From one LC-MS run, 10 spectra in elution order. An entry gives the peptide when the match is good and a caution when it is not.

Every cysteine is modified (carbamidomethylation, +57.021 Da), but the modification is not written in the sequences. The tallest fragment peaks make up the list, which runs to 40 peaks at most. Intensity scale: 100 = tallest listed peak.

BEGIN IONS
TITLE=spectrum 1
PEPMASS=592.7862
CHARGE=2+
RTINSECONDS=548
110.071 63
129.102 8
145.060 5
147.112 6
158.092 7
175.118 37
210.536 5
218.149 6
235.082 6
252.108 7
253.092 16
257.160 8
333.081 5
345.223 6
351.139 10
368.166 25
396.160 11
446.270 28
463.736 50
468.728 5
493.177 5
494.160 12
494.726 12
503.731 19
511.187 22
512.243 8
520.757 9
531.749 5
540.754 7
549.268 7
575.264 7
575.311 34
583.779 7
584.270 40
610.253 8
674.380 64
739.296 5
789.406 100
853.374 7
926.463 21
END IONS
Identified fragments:
  789.406 y7
  674.380 y6
  110.071 Imm-H
  463.736 y8++
  584.270 precursor-NH3++
  175.118 y1
  575.311 y5
  446.270 y4
  368.166 a4
  511.187 b5
  926.463 y8
  253.092 internal HD
  494.160 b5-NH3
  396.160 b4
  520.757 y9++
  257.160 y2-NH3
  512.243 y9-NH3++
  610.253 b6
  158.092 y1-NH3
  549.268 y10++
  540.754 y10-NH3++
  583.779 precursor-H2O++
  252.108 internal NH
  345.223 y3
  145.060 b2
  493.177 b5-H2O
  739.296 b7
Ranked matches: {"SGNHDVETAVR": 0.99}
Mods: none; Intensity explained: 86%; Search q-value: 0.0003; Residues whose order the peaks leave open: A9-V10

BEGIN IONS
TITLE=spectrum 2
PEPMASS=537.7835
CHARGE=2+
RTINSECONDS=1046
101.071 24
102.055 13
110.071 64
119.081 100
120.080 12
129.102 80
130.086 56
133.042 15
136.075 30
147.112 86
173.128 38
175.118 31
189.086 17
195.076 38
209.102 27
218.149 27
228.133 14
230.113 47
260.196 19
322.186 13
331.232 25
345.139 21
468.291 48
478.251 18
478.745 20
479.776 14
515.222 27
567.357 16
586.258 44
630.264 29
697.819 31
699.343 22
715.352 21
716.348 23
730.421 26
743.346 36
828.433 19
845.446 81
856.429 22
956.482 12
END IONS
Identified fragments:
  147.112 y1
  845.446 y7
  129.102 y1-H2O
  110.071 Imm-H
  130.086 y1-NH3
  468.291 y4
  230.113 b2
  136.075 Imm-Y
  515.222 internal DYVH
  209.102 internal HA
  730.421 y6
  331.232 y3
  101.071 Imm-Q
  345.139 b3
  478.745 y8-NH3++
  260.196 y2
  478.251 y8-H2O++
  567.357 y5
  322.186 internal HAI
  956.482 y8-NH3
Ranked matches: {"TQDYVHAIK": 0.99}
Mods: none; Intensity explained: 57%; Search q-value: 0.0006; Residues whose order the peaks leave open: T1-Q2

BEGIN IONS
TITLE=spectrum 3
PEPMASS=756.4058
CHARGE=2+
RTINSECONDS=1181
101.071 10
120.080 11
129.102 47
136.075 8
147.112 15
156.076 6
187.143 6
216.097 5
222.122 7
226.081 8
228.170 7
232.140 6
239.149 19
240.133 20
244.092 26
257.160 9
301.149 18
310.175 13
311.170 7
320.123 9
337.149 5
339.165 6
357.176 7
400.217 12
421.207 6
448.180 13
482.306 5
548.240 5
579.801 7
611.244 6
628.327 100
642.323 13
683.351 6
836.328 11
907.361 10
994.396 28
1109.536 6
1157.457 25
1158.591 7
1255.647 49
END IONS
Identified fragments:
  628.327 y12++
  1255.647 y12
  129.102 y1-H2O
  240.133 b2-NH3
  239.149 b2-H2O
  147.112 y1
  101.071 Imm-Q
  257.160 b2
  228.170 y2-H2O
  579.801 y11++
  1158.591 y11
  683.351 b13++
Ranked matches: {"KQPPTNEELASAVK": 0.60}

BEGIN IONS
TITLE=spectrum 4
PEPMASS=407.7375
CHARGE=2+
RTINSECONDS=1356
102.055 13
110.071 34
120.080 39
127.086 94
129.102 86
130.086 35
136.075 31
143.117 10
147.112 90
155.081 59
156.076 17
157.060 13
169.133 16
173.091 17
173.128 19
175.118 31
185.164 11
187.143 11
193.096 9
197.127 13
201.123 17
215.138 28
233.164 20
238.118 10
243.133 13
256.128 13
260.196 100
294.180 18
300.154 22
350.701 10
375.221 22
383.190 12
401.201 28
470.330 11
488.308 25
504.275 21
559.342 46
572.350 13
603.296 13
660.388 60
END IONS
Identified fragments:
  260.196 y2
  127.086 a2
  147.112 y1
  129.102 y1-H2O
  660.388 y6
  155.081 b2
  559.342 y5
  130.086 y1-NH3
  401.201 internal TAID
  488.308 y4
  300.154 internal AID
  375.221 y3
  173.091 internal TA
  256.128 b3
  238.118 b3-H2O
Ranked matches: {"GPTAIDIK": 0.99}
Mods: none; Intensity explained: 62%; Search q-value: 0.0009; Residues whose order the peaks leave open: G1-P2

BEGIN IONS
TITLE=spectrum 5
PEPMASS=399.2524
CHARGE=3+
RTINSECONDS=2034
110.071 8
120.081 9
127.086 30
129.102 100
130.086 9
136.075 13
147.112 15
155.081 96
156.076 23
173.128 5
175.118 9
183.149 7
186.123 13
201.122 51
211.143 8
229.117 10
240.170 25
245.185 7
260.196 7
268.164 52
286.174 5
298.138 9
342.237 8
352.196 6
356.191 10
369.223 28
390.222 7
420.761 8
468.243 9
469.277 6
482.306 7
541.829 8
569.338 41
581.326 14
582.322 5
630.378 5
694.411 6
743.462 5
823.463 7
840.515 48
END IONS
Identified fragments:
  129.102 y1-H2O
  840.515 y7
  147.112 y1
  130.086 y1-NH3
  541.829 y10++
  420.761 y7++
  260.196 y2
  823.463 b8
  630.378 y5
  743.462 y6
Ranked matches: {"LGGKPLEQLIK": 0.99}
Mods: none; Intensity explained: 29%; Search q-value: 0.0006; Residues whose order the peaks leave open: G2-K4, E7-Q8

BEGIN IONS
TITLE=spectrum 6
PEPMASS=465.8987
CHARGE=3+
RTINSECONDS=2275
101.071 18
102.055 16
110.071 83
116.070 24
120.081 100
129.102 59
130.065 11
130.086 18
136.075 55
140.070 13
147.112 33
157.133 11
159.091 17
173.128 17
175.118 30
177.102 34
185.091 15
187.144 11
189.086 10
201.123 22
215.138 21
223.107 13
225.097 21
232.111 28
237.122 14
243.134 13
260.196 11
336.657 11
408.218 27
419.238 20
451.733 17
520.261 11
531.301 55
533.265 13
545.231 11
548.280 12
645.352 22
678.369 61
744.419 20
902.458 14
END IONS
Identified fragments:
  120.081 Imm-F
  110.071 Imm-H
  678.369 y5
  531.301 y4
  136.075 Imm-Y
  175.118 y1
  408.218 y6++
  225.097 internal SH
  101.071 a1
  451.733 y7++
  159.091 Imm-W
  902.458 y7
  533.265 y8++
Ranked matches: {"QTTYSHFGIWR": 0.99}
Mods: none; Intensity explained: 51%; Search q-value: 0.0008; Residues whose order the peaks leave open: Q1-T3, G8-W10

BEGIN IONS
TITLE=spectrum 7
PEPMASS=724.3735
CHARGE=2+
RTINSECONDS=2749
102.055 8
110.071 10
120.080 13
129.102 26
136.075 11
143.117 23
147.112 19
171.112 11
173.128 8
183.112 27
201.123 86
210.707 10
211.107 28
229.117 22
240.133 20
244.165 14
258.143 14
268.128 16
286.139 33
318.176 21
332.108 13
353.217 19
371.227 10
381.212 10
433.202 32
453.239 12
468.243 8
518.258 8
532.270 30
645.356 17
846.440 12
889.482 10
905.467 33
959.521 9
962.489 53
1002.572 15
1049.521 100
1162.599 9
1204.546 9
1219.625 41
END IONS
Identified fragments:
  1049.521 y10
  201.123 a2
  962.489 y9
  1219.625 y12
  286.139 b3
  905.467 y8
  433.202 y4
  532.270 y5
  211.107 b2-H2O
  129.102 y1-H2O
  143.117 internal GL-CO
  229.117 b2
  318.176 y3
  147.112 y1
  645.356 y6
  268.128 b3-H2O
  258.143 a3
  453.239 y8++
  171.112 internal GL
  136.075 Imm-Y
  381.212 b4-H2O
  1162.599 y11
  102.055 a1
  468.243 b5-H2O
Ranked matches: {"EVGLSGPYLVDGNK": 0.99}
Mods: none; Intensity explained: 76%; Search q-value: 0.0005; Residues whose order the peaks leave open: E1-V2, P7-Y8, G12-N13

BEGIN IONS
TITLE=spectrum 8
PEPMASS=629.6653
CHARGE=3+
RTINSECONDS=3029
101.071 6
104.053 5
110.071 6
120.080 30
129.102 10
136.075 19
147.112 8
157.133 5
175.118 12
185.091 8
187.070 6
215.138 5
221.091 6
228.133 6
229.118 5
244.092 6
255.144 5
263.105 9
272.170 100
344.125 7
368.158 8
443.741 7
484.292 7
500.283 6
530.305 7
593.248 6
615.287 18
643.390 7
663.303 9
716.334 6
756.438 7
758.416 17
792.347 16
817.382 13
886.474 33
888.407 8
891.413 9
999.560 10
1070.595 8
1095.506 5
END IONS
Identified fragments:
  272.170 y2
  886.474 b7
  136.075 Imm-Y
  615.287 y5
  758.416 b6
  817.382 y7
  175.118 y1
  999.560 b8
  1070.595 b9
  344.125 internal PMD
  643.390 b5
  443.741 b7++
  530.305 b4
  716.334 y6
  101.071 Imm-Q
  244.092 internal DQ
  500.283 b8++
  255.144 y2-NH3
  229.118 internal LD
  104.053 Imm-M
Ranked matches: {"RPLYLDQLATTPMDPR": 0.99}
Mods: none; Intensity explained: 63%; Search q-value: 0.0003; Residues whose order the peaks leave open: R1-Y4, P12-D14

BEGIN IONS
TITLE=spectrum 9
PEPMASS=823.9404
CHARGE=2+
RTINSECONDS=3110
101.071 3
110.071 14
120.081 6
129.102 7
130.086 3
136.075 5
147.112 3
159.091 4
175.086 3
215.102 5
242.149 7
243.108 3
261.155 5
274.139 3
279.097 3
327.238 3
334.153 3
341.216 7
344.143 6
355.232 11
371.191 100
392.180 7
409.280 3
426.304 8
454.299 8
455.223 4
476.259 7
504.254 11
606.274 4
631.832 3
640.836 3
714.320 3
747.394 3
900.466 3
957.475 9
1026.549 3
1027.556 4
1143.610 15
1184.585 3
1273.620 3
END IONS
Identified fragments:
  1143.610 y11
  110.071 Imm-H
  504.254 b5
  476.259 a5
  129.102 y1-H2O
  261.155 y2
  159.091 Imm-W
  1273.620 b13
  147.112 y1
  101.071 Imm-Q
  631.832 y12-H2O++
  747.394 y8
  900.466 b8
  130.086 y1-NH3
  640.836 y12++
  1184.585 b12-H2O
Ranked matches: {"(pyro)-QALAHPWISGGTALNK": 0.90}
Mods: cyclisation to pyroglutamate on the N-terminus; Intensity explained: 29%; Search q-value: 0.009; Residues whose order the peaks leave open: Q1-A4, P6-I8, S9-A13

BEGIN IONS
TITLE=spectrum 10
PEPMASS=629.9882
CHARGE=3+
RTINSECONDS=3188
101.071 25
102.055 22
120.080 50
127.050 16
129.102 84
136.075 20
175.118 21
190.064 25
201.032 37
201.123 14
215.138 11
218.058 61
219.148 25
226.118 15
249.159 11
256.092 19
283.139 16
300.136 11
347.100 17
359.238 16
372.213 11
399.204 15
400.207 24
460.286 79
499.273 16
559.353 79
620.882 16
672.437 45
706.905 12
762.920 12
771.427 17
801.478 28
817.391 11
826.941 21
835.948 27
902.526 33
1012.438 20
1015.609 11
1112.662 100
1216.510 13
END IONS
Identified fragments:
  1112.662 y10
  559.353 y5
  460.286 y4
  218.058 b2
  672.437 y6
  902.526 y8
  801.478 y7
  835.948 y15++
  190.064 a2
  102.055 Imm-E
  826.941 y15-H2O++
  175.118 y1
  771.427 y14++
  347.100 b3
  359.238 y3
  620.882 y11++
  201.123 internal VT
  1216.510 b11
  706.905 y13++
  762.920 y14-NH3++
  215.138 internal LT
  1015.609 y9
Ranked matches: {"GCEEGDKPLTELVTLAR": 0.99}
Mods: only the fixed ones; Intensity explained: 62%; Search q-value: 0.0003; Residues whose order the peaks leave open: G1-C2, G5-D6, L15-A16

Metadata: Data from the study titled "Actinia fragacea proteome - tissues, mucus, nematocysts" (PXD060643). In terms of species, the sample is from Actinia fragacea. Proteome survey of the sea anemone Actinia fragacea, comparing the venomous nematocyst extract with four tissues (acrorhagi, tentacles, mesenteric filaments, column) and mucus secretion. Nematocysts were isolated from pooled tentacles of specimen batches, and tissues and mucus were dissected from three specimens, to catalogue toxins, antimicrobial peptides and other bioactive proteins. The sample: extract: SDT buffer protein extract, trypsin digest. For digestion, trypsin was used. Acquisition instrument: Q Exactive HF.